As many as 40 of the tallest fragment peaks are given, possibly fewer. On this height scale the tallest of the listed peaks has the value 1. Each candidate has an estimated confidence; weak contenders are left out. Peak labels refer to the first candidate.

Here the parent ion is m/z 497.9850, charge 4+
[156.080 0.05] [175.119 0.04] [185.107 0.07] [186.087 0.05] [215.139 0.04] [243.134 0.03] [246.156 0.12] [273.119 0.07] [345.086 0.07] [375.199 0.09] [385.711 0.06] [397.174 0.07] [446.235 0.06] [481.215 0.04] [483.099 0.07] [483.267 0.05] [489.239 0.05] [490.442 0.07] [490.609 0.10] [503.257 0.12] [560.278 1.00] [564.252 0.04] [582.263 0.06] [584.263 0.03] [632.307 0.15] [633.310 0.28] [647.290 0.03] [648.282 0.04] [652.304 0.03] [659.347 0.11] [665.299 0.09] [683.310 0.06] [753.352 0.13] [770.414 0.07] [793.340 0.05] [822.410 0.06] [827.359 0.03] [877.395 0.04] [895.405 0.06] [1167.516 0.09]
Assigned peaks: nothing assigned
What it could be: no peptide assigned

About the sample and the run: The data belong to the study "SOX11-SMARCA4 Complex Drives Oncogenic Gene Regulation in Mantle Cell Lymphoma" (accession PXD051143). The material is from Homo sapiens. The sample: strain: JVM2; material: nuclear protein extract; genotype: BioID2-SOX11 fusion; treatment: doxycycline 0.1 ug/mL and biotin 50 uM; time: 24 h; extract: streptavidin pull-down of biotinylated proteins. Peptides were produced with trypsin as the protease. Setup: Orbitrap Fusion Lumos, HCD.